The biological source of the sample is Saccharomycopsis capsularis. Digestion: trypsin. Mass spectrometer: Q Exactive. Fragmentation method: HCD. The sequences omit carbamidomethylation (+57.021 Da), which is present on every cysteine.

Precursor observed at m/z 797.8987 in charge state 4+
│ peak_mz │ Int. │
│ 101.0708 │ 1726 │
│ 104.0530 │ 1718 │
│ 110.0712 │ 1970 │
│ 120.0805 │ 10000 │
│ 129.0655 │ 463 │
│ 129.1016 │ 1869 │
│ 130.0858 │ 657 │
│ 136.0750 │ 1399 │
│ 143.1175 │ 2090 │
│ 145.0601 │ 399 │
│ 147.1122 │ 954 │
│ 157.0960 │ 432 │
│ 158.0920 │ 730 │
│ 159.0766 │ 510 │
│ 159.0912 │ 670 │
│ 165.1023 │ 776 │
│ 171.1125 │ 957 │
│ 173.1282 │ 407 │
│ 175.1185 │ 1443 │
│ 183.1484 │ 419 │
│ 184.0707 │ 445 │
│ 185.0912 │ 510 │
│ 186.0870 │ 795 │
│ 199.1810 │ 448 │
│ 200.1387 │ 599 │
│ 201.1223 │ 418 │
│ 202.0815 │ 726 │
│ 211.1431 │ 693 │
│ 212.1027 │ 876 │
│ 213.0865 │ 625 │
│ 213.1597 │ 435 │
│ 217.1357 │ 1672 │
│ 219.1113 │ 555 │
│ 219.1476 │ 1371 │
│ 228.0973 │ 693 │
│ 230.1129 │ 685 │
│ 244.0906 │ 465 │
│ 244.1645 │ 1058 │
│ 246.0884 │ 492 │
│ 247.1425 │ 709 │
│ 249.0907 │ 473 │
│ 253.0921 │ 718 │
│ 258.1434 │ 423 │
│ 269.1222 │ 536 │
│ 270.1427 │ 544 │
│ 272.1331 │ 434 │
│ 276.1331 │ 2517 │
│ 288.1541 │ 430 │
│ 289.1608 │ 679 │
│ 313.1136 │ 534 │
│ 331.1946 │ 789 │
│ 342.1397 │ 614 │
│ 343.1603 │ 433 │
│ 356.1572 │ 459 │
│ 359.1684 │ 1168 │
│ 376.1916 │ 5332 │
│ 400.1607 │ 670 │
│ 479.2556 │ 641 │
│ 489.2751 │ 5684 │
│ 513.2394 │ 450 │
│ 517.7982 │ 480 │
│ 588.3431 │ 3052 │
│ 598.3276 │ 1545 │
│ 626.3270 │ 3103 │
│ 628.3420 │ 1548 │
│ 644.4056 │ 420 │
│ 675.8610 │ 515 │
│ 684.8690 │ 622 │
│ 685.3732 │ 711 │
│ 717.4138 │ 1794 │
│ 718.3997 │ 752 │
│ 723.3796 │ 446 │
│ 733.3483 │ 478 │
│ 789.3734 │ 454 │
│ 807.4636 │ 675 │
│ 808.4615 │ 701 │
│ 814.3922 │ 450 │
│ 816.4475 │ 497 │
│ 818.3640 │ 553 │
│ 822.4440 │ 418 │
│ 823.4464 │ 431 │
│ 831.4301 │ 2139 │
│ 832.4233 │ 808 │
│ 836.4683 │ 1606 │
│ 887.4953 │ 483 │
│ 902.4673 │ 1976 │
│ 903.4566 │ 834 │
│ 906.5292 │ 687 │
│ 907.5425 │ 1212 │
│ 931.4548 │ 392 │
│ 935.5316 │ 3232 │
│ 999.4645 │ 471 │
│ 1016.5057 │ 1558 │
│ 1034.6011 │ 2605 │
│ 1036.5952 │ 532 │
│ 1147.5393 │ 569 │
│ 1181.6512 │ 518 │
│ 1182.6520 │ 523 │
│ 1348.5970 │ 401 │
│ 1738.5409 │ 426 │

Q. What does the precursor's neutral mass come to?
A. First m/z − 1.00728, then × 4: 3187.566 Da.

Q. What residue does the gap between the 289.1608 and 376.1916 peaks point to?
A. Between the peaks lies a gap of 87.0308, matching serine (S), for which the residue mass is 87.0320.

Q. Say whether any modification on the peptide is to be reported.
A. No, nothing to report.

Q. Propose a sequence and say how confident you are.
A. LIDHFPLVVFQTGSGTQSNMNANEVISNR (prob. 0.99)

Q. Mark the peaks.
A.
m/z 175.1185: y1
m/z 289.1608: y2
m/z 376.1916: y3
m/z 489.2751: y4
m/z 588.3431: y5
m/z 831.4301: y7
m/z 902.4673: y8
m/z 1016.5057: y9
m/z 1147.5393: y10
m/z 789.3734: y14++
m/z 479.2556: b4
m/z 626.3270: b5
m/z 723.3796: b6
m/z 836.4683: b7
m/z 935.5316: b8
m/z 1034.6011: b9
m/z 517.7982: b9++
m/z 158.0920: y1-NH3
m/z 272.1331: y2-NH3
m/z 359.1684: y3-NH3
m/z 814.3922: y7-NH3
m/z 199.1810: a2
m/z 907.5425: a8
m/z 145.0601: int GS
m/z 159.0766: int TG
m/z 173.1282: int IS-CO
m/z 183.1484: int PL-CO
m/z 184.0707: int SN-H2O
m/z 186.0870: int NA
m/z 201.1223: int IS
m/z 202.0815: int SN
m/z 211.1431: int PL
m/z 212.1027: int QT-H2O
m/z 213.1597: int LV
m/z 219.1476: int VF-CO
m/z 230.1129: int QT
m/z 244.0906: int NE
m/z 246.0884: int NM
m/z 247.1425: int VF
m/z 253.0921: int DH
m/z 276.1331: int FQ
m/z 343.1603: int NEV
m/z 400.1607: int DHF
m/z 101.0708: imm(Q)
m/z 104.0530: imm(M)
m/z 110.0712: imm(H)
m/z 120.0805: imm(F)